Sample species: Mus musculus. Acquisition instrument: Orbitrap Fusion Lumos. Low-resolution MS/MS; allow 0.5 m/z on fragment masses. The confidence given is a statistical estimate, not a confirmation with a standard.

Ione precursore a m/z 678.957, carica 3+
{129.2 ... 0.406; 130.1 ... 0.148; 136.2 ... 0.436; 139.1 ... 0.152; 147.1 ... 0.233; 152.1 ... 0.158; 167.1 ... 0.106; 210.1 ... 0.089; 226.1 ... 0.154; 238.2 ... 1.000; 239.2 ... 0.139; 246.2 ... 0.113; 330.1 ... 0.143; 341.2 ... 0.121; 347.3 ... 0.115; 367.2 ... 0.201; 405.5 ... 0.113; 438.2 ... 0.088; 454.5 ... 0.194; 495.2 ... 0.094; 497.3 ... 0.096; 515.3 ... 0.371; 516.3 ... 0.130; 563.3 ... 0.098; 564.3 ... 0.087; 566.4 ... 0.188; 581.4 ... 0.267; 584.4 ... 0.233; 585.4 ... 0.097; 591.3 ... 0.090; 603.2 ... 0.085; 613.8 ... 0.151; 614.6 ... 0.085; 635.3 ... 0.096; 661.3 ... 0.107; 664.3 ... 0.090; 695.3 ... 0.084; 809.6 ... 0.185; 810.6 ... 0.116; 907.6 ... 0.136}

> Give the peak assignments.
mz,ion
147.1,y1 +K
246.2,y2 +V
347.3,y3 +T
515.3,y5 +PA
907.6,y8 +PKS(ph)
454.5,y8^2+
664.3,b6
129.2,y1-H2O
584.4,y6-H3PO4
167.1,b2-H3PO4
238.2,b3-H3PO4
438.2,b5-H3PO4
566.4,b6-H3PO4
367.2,b4-H3PO4 or b7-H3PO4^2+
809.6,y8-H3PO4 or b14^2+
516.3,y5 13C
585.4,y6-H3PO4 13C

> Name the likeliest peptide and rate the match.
S(ph)PAEAKS(ph)PAEPKS(ph)PATVK
Conf.: strong
Runners-up: none

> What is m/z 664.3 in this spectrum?
The peak at m/z 664.3 comes from b6, that is, the first 6 residues (SPAEAK), charge 1+.

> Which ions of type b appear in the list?
b6.

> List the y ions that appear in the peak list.
y1, y2, y3, y5 and y8.

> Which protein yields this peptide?
Neurofilament heavy polypeptide (Nefh, P19246), residues 571 to 588.